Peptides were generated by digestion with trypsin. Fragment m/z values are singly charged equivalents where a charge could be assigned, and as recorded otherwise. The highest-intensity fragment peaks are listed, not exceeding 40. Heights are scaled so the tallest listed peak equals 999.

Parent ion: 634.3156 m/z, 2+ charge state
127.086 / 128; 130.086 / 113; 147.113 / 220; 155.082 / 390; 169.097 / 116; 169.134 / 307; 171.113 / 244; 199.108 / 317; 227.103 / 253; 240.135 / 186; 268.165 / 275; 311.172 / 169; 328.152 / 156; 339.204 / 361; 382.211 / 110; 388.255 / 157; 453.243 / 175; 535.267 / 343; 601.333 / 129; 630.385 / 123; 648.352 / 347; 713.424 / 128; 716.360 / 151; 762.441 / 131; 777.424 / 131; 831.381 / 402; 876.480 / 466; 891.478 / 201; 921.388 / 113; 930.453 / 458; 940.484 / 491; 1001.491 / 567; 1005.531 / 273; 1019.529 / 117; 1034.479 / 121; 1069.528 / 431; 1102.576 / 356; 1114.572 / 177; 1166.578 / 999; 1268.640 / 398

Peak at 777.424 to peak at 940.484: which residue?
The gap comes to 163.060. The residue that fits is tyrosine (Y), residue mass 163.063.

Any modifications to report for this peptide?
Modified: yes (oxidation on M5).

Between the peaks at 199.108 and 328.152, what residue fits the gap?
Delta = 129.044; match: glutamate (E) (residue mass 129.043).

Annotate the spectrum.
147.113 [y1]; 388.255 [y4]; 630.385 [y6]; 777.424 [y7]; 940.484 [y8]; 1069.528 [y9]; 535.267 [y9++]; 1166.578 [y10]; 199.108 [b2]; 328.152 [b3]; 130.086 [y1-NH3]; 713.424 [y7-CH4SO]; 876.480 [y8-CH4SO]; 1005.531 [y9-CH4SO]; 1102.576 [y10-CH4SO]; 171.113 [a2]

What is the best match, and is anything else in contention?
1. TPEYM[Oxidation]ELAGIK, secure

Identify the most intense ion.
What appears at m/z 1166.578 is y10, namely the last 10 residues (PEYMELAGIK), charge 1+.

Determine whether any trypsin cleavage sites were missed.
None.

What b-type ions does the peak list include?
b2 and b3.

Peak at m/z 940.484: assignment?
m/z 940.484 is assigned as y8, that is, the last 8 residues (YMELAGIK), charge 1+.